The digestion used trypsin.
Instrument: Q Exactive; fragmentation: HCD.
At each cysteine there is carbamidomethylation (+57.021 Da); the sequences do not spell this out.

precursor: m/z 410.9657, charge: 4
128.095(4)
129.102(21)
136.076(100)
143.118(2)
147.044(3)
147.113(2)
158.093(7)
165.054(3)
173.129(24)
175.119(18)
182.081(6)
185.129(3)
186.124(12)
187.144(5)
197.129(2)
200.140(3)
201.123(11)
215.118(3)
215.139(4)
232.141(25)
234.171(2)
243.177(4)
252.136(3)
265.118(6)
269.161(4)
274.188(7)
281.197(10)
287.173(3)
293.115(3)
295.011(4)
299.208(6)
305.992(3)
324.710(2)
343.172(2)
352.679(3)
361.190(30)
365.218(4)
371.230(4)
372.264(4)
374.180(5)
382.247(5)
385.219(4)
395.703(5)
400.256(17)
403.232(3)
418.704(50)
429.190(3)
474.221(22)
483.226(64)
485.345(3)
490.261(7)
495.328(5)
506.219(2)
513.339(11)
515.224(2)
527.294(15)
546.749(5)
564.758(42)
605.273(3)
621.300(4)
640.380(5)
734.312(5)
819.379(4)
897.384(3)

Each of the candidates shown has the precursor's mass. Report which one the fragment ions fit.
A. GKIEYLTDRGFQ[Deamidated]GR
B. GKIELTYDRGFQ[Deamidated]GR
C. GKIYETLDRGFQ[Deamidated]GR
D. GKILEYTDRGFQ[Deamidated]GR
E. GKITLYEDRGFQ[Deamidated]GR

The answer is E.

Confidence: very likely, 95%
Interpreted peaks:
136.076	immonium Y
158.093	y1-NH3
175.119	y1
186.124	b2
187.144	internal-IT-CO
197.129	internal-IT-H2O
215.139	internal-IT
232.141	y2
265.118	internal-YE-CO
281.197	b3-H2O
293.115	internal-YE
299.208	b3
343.172	y3-H2O
352.679	y6-NH3 2+
361.190	y6 2+
372.264	a4
382.247	b4-H2O
400.256	b4
418.704	y7 2+
474.221	y8-H2O 2+
483.226	y8 2+
485.345	a5
495.328	b5-H2O
513.339	b5
564.758	y9 2+
621.300	y10 2+
819.379	y7-NH3